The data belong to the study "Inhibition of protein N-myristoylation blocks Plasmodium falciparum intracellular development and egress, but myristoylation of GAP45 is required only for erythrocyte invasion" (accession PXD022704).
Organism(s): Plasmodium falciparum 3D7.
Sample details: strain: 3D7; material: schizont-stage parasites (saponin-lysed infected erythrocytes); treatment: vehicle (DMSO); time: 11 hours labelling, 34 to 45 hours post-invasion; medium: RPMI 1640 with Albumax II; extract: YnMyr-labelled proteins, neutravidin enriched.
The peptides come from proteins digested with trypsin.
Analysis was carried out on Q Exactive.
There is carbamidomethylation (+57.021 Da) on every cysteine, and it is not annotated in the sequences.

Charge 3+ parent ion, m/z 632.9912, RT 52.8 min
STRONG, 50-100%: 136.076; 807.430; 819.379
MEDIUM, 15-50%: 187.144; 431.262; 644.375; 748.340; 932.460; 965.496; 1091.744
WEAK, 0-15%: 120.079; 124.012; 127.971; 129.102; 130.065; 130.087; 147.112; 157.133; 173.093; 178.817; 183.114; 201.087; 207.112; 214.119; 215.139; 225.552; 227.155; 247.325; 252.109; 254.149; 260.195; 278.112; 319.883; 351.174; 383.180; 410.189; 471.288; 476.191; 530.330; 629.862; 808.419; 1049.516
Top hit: GGHVYYAAISAYNVGNIK
Match probability: 99%
Elemental formula: C87H129N23O25; Monoisotopic mass: 1895.9530 Da; Cleavages seen: 11 of 17; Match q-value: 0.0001; Protein match: Phosphatidylserine decarboxylase proenzyme (Q9GPP8); Neutral mass: 1895.952 Da
Annotation: y1-H2O (129.10); y1-NH3 (130.09); imm(Y) (136.08); y1 (147.11); NV internal (214.12); b3 (252.11); y2 (260.20); YN internal (278.11); b4 (351.17); b8²⁺ (410.19); y4 (431.26); y5 (530.33); y6 (644.38); b7 (748.34); y7 (807.43); b8 (819.38); b9 (932.46); y9 (965.50)